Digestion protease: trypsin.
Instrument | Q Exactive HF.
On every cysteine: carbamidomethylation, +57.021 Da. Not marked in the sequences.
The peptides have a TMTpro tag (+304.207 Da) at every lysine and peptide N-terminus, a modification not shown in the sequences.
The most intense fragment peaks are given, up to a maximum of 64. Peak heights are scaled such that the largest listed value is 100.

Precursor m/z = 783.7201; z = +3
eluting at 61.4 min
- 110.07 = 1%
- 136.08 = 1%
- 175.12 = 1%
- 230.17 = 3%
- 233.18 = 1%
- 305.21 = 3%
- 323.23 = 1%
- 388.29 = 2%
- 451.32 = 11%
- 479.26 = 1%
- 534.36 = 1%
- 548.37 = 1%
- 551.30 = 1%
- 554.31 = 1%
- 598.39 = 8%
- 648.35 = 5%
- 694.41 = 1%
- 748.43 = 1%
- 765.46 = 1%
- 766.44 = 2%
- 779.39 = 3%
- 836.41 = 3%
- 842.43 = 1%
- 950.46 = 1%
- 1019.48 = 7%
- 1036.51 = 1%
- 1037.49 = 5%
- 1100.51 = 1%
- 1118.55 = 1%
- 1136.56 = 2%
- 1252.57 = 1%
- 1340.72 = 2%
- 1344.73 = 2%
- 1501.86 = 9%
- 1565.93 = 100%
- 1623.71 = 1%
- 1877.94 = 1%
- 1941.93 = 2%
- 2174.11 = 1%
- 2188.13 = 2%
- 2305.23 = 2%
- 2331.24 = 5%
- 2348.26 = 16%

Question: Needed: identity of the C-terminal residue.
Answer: Lysine, symbol K.

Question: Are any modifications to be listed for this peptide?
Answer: Yes, it has deamidation on N12 and oxidation on M14.

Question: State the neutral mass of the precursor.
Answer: A neutral mass of 2348.138 Da follows from (m/z − 1.00728) × 3.

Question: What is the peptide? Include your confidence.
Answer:
1. DVEMGNSVIEEN(+0.98)EM(+15.99)K, probability 0.95

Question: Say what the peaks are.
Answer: 451.32: y1; 1019.48: b7-H2O; 1037.49: b7; 648.35: b3; 779.39: b4; 305.21: tag ion; 836.41: b5; 1136.56: b8; 950.46: b6; 842.43: y4; 1118.55: b8-H2O; 534.36: y2-CH4SO; 1100.51: y6; 1036.51: y6-CH4SO

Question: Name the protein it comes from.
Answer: Excitatory amino acid transporter 1 (Slc1a3, P24942), residues 506 to 520.

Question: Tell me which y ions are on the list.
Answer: y1, y4 and y6.

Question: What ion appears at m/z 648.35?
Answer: The peak at m/z 648.35 comes from b3, that is, the first 3 residues (DVE), charge 1+.